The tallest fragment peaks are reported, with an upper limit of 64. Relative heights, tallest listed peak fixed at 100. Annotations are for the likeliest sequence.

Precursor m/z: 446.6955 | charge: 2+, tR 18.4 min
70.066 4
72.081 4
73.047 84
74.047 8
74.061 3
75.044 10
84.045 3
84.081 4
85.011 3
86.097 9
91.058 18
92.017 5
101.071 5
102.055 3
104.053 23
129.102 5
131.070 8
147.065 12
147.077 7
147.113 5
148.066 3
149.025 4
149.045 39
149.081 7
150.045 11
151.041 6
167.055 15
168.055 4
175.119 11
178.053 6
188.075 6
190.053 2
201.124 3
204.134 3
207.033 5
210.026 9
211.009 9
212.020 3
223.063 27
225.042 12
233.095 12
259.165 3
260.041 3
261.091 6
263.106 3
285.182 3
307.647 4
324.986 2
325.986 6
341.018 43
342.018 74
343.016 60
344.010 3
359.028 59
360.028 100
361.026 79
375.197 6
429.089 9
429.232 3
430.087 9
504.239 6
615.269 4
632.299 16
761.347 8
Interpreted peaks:
mz,ion
104.053,imm. M
632.299,y5
233.095,a2
175.119,y1
761.347,y6
504.239,y4
375.197,y3
261.091,b2
101.071,imm. Q
615.269,y5-NH3
307.647,y5-H2O(2+)
84.045,imm. E-H2O
102.055,imm. E
Call: MEQEAER, 90%
Formula: C34H57N11O15S; Calculated mass: 891.3756 Da; Cleavages seen: 5 of 6; Protein's organism: Homo sapiens; Measured neutral mass: 891.376 Da; Order taken from the database: A5-E6

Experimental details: Species of origin: Homo sapiens. The protease here was trypsin. The measurements used Q Exactive HF as the mass spectrometer and HCD for fragmentation.